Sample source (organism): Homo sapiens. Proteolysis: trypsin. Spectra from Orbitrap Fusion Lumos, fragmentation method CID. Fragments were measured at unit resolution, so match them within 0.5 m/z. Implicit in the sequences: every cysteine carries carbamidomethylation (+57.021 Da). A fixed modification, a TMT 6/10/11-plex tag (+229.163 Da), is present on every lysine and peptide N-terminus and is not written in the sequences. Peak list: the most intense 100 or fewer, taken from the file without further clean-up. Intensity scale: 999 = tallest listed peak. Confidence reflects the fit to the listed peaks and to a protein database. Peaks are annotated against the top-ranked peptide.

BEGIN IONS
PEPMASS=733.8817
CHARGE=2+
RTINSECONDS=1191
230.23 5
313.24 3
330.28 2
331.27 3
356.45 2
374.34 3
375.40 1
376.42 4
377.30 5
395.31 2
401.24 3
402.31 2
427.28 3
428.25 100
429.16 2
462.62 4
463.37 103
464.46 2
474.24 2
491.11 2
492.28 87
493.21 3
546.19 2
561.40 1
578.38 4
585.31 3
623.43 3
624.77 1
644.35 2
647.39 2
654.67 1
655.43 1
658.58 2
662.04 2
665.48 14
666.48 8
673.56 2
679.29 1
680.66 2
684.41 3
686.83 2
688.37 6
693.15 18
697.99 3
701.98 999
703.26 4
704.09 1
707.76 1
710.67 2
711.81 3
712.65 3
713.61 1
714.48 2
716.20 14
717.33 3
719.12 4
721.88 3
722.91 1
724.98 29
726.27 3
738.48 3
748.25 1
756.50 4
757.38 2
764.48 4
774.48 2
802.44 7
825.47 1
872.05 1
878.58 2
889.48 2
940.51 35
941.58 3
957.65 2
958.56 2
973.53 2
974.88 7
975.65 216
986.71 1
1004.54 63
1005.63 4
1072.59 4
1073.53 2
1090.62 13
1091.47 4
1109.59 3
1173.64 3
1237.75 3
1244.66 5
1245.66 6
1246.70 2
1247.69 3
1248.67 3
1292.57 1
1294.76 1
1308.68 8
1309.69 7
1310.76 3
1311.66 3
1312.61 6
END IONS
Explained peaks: {"463.37": "y(2)", "464.46": "y(2) isotope", "492.28": "b(2)", "493.21": "b(2) isotope", "724.98": "parent-H2O++", "975.65": "y(7)", "1004.54": "b(7)", "1005.63": "b(7) isotope"}
Top hit: M[+15.9949]DPNVSDSK
Estimated probability: 0.99
Lower-ranked matches: none close
Formula: C55[13C]8H105N13[15N]2O22S | Calculated monoisotopic mass: 1465.7488 Da | Mass error: +0.0 ppm | Matched intensity: 26% | Bonds covered: 2 of 8